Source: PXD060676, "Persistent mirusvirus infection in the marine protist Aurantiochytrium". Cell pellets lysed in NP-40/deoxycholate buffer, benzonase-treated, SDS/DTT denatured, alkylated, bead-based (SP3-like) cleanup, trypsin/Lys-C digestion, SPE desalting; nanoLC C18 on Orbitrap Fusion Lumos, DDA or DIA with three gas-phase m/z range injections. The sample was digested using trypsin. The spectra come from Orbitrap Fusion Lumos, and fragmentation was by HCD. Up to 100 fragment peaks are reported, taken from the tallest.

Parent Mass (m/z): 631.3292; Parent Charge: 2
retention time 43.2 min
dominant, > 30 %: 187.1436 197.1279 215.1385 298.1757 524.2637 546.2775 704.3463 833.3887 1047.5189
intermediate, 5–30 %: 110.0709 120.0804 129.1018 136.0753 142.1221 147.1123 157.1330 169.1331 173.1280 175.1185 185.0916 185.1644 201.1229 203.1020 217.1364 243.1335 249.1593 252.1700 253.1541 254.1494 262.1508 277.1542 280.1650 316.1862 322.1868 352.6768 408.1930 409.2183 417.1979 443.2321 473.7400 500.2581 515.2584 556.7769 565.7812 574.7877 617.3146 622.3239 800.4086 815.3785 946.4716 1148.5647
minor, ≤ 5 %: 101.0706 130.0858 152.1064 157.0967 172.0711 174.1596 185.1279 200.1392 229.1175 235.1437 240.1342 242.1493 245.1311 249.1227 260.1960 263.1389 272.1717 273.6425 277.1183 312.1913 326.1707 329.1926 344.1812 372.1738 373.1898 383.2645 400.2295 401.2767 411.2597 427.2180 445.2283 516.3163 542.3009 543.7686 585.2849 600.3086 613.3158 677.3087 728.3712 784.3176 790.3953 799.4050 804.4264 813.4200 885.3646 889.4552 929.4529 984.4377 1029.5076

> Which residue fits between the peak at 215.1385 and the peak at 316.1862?
A residue mass of 101.0477, that of threonine (T), matches the observed gap of 101.0477.

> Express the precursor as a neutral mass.
With 1.00728 as the proton mass, (m/z − 1.00728) × 2 = 1260.644 Da.

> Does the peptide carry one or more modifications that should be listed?
No, there is none to report.

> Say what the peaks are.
[(175.1185, "y1 +R"), (322.1868, "y2 +F"), (409.2183, "y3 +S"), (546.2775, "y4 +H"), (617.3146, "y5 +A"), (704.3463, "y6 +S"), (352.6768, "y6++"), (833.3887, "y7 +E"), (417.1979, "y7++"), (946.4716, "y8 +I"), (473.7400, "y8++"), (1047.5189, "y9 +T"), (524.2637, "y9++"), (1148.5647, "y10 +T"), (574.7877, "y10++"), (215.1385, "b2 +IT"), (316.1862, "b3 +T"), (815.3785, "y7-H2O"), (408.1930, "y7-H2O++"), (929.4529, "y8-NH3"), (1029.5076, "y9-H2O"), (515.2584, "y9-H2O++"), (565.7812, "y10-H2O++"), (197.1279, "b2-H2O"), (298.1757, "b3-H2O"), (411.2597, "b4-H2O"), (187.1436, "a2"), (622.3239, "precursor-H2O++"), (185.0916, "int(TT-H2O)"), (203.1020, "int(TT)"), (243.1335, "int(IE)"), (326.1707, "int(TIE-H2O)"), (344.1812, "int(TIE)"), (445.2283, "int(TTIE)"), (110.0709, "imm(H)"), (120.0804, "imm(F)")]

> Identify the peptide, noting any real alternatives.
ITTIESAHSFR - high, 99%